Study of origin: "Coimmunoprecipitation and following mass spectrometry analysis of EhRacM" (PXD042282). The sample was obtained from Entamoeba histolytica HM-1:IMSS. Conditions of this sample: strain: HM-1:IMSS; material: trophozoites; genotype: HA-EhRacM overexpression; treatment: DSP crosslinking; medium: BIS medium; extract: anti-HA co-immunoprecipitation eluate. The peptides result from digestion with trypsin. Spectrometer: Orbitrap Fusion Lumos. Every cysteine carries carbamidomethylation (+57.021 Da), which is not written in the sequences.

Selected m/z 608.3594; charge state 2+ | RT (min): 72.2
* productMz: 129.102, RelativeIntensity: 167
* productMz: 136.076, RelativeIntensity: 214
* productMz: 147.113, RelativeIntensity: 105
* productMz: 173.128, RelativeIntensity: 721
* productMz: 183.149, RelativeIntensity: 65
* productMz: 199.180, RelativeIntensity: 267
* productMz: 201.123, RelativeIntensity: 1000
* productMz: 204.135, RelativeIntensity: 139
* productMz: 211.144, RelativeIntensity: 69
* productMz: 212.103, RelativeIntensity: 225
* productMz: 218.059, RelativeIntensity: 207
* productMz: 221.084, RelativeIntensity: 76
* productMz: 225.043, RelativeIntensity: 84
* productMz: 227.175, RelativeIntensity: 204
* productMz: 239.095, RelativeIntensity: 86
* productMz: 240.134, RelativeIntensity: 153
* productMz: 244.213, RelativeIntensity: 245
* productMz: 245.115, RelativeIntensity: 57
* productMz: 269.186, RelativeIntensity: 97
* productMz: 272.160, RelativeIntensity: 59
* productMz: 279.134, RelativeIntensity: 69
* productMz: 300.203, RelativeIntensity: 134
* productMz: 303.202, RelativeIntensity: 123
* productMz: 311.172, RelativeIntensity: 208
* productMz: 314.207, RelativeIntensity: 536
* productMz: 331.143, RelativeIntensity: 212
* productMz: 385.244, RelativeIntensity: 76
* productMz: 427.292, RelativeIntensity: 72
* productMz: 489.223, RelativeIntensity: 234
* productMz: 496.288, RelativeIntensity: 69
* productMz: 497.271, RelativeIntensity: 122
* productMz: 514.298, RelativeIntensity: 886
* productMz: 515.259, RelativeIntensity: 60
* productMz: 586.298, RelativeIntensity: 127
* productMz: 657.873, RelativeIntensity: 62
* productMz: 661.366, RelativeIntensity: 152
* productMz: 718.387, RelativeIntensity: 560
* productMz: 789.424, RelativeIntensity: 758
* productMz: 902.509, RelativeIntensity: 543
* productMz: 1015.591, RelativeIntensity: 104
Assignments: 129.102 -> y1-H2O+, 147.113 -> y1+, 173.128 -> a2+, 199.180 -> int. LI-CO, 201.123 -> b2+, 204.135 -> y2+, 212.103 -> int. PN, 227.175 -> int. LI, 303.202 -> y3+, 311.172 -> int. PNV, 314.207 -> b3+, 427.292 -> b4+, 497.271 -> y5-NH3+, 514.298 -> y5+, 661.366 -> y6+, 718.387 -> y7+, 789.424 -> y8+, 902.509 -> y9+, 1015.591 -> y10+
First choice: SLILAGFPNVGK, 99%
Chemical formula: C57H94N14O15; Intensity explained: 74%; Cleavages seen: 9 of 11; Protein match: Nucleolar GTP-binding protein 1 (EHI_174940, C4LZL9); Organism: Entamoeba histolytica; Precursor neutral mass: 1214.704 Da